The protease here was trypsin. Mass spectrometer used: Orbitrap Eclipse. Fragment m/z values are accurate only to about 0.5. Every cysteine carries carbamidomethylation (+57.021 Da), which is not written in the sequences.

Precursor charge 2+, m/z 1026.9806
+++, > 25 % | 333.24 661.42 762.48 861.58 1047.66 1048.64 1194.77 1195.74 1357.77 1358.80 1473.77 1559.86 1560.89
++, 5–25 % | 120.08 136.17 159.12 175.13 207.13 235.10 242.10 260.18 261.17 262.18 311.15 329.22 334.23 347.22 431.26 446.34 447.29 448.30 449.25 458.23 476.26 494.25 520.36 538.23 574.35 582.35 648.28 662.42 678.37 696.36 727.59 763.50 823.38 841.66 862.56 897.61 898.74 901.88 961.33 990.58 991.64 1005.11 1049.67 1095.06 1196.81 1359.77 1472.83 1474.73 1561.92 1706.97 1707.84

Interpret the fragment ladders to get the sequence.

The neutral mass calculated from the precursor m/z 1026.9806 and charge 2+ is 2051.947 Da.

y ions in order from the C-terminus, measured from water plus a proton (19.018):
y1 175.13: +156.11 = R
y2 262.18: +87.05 = S
y3 333.24: +71.06 = A
y4 446.34: +113.10 = L/I
y5 574.35: +128.01 = K/Q
y6 661.42: +87.07 = S
y7 762.48: +101.06 = T
y8 861.58: +99.10 = V
y9 990.58: +129.00 = E
y10 1047.66: +57.08 = G
y11 1194.77: +147.11 = F
y12 1357.77: +163.00 = Y
y13 1472.83: +115.06 = D
y14 1559.86: +87.03 = S
y15 1706.97: +147.11 = F
From the end of the y ladder to the whole peptide (MH+): 345.98 = a mass that would fit C(+57.02) + W

The b-ion series, read from the N-terminus, with a start of 1.007 (one proton):
b2 159.12: +158.11 = a mass that would fit A + S, or G + T
b3 260.18: +101.06 = T
b4 347.22: +87.04 = S
b5 494.25: +147.03 = F
b7 696.36: +202.11 = a mass that would fit A + M, or D + S, or T + T

Together the steps give <158.11>TSFSDYFGEVTS(K/Q)LASR, with each open stretch written as its mass. L is written for L/I.

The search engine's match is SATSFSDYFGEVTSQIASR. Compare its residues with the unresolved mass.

158.11 = SA (calculated 158.069)
The peptide's calculated mass is 2051.944 Da.

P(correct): 0.99
Identified fragments:
m/z 175.13: y1 +R
m/z 262.18: y2 +S
m/z 333.24: y3 +A
m/z 446.34: y4 +I
m/z 574.35: y5 +Q
m/z 661.42: y6 +S
m/z 762.48: y7 +T
m/z 861.58: y8 +V
m/z 990.58: y9 +E
m/z 1047.66: y10 +G
m/z 1194.77: y11 +F
m/z 1357.77: y12 +Y
m/z 1472.83: y13 +D
m/z 1559.86: y14 +S
m/z 1706.97: y15 +F
m/z 897.61: y16(2+) +S
m/z 159.12: b2 +SA
m/z 260.18: b3 +T
m/z 347.22: b4 +S
m/z 494.25: b5 +F
m/z 696.36: b7 +SD
m/z 242.10: b3-H2O
m/z 329.22: b4-H2O
m/z 476.26: b5-H2O
m/z 678.37: b7-H2O
m/z 120.08: imm(F)
m/z 136.17: imm(Y)
m/z 662.42: y6+i
m/z 763.50: y7+i
m/z 862.56: y8+i
m/z 991.64: y9+i
m/z 1048.64: y10+i
m/z 1195.74: y11+i
m/z 1358.80: y12+i
m/z 1560.89: y14+i